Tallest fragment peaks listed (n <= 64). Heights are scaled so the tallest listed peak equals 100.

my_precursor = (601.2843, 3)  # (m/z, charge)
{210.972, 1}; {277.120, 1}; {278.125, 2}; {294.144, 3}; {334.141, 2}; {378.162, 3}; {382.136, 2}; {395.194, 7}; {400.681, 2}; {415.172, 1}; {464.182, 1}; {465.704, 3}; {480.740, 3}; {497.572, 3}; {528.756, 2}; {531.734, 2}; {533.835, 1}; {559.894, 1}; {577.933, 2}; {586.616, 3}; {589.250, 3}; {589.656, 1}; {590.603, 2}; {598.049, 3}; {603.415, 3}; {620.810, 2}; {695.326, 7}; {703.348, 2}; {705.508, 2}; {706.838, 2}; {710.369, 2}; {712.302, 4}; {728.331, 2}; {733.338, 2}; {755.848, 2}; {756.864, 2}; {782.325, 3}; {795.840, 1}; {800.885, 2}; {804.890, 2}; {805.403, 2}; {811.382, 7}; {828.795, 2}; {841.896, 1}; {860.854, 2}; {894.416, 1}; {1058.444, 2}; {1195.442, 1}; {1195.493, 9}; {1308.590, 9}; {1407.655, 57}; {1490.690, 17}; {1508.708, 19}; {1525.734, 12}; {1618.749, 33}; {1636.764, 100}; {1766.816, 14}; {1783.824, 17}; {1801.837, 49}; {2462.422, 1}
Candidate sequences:
1. DHEK[+86.0368]DAFEHIVTQF, probability 90%
Modified residues: hydroxyisobutyrylation on K4; Elemental formula: C81H116N20O27; Calculated monoisotopic mass: 1800.8319 Da; Precursor error: -0.4 ppm; Matched intensity: 72%; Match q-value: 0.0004; Taxon: Mus musculus; Neutral mass: 1800.831 Da; Order not shown by the fragments: D1-E3, K4-A6, F7-E8
Annotated peaks: 277.120 (y2-NH3) | 294.144 (y2) | 334.141 (int(DAF)) | 378.162 (y3-NH3) | 382.136 (b3) | 395.194 (y3) | 589.250 (b9-H2O 2+) | 695.326 (b11-H2O 2+) | 782.325 (b6) | 1058.444 (b8) | 1195.493 (b9) | 1308.590 (b10) | 1407.655 (b11) | 1490.690 (b12-H2O) | 1508.708 (b12) | 1618.749 (b13-H2O) | 1636.764 (b13) | 1801.837 (precursor)

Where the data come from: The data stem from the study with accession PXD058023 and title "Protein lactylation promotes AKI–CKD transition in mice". The sample was sourced from Mus musculus. Sample conditions: material: kidney. Proteolytic enzyme: trypsin. Data acquired on timsTOF Pro. Note that fragments of known charge are reported as if singly charged.